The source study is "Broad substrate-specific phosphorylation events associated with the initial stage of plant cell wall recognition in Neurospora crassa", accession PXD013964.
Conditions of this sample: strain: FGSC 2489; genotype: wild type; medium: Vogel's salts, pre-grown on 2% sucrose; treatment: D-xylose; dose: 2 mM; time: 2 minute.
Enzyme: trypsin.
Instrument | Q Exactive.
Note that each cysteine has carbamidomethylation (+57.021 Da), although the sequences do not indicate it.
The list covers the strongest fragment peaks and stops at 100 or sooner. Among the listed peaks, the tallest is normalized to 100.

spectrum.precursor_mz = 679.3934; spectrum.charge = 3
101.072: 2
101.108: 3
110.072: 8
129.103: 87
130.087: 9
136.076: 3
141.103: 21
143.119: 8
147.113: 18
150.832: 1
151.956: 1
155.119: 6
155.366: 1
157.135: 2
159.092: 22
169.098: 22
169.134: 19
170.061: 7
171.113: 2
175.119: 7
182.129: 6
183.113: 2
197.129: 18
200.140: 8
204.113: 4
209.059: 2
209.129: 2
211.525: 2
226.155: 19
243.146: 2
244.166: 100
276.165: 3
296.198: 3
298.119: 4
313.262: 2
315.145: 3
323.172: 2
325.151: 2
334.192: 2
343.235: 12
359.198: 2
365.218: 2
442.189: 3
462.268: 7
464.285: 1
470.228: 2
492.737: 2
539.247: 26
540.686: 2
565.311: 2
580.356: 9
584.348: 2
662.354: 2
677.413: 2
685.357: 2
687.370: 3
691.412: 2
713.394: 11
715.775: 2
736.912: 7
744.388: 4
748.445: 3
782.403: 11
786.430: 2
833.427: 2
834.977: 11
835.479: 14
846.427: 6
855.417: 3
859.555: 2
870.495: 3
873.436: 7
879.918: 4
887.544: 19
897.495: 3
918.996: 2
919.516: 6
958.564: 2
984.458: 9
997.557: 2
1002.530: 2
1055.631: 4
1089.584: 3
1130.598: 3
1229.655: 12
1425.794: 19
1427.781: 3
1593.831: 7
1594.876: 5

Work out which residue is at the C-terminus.
Lysine, symbol K.

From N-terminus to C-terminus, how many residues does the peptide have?
Its length is 19 residues.

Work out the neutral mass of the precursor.
Subtract 1.00728 from the m/z and multiply the result by 3: 2035.158 Da.

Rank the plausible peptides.
KAPAPVVQRPPLPPQTDPK
Est. probability: 0.99

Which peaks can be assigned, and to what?
101.072 (imm(Q)); 101.108 (a1); 129.103 (y1-H2O); 130.087 (y1-NH3); 147.113 (y1); 182.129 (b2-H2O); 183.113 (b2-NH3); 200.140 (b2); 226.155 (y2-H2O); 244.166 (y2); 296.198 (internal-PVV); 323.172 (internal-PPQ); 359.198 (y3); 365.218 (internal-PAPV); 464.285 (internal-PAPVV); 539.247 (internal-PPQTD); 580.356 (internal-PVVQR); 677.413 (internal-PVVQRP); 685.357 (y6); 687.370 (y12++); 736.912 (y13++); 782.403 (y7); 834.977 (y15++); 835.479 (y15++ isotope); 870.495 (y16++); 1089.584 (y10)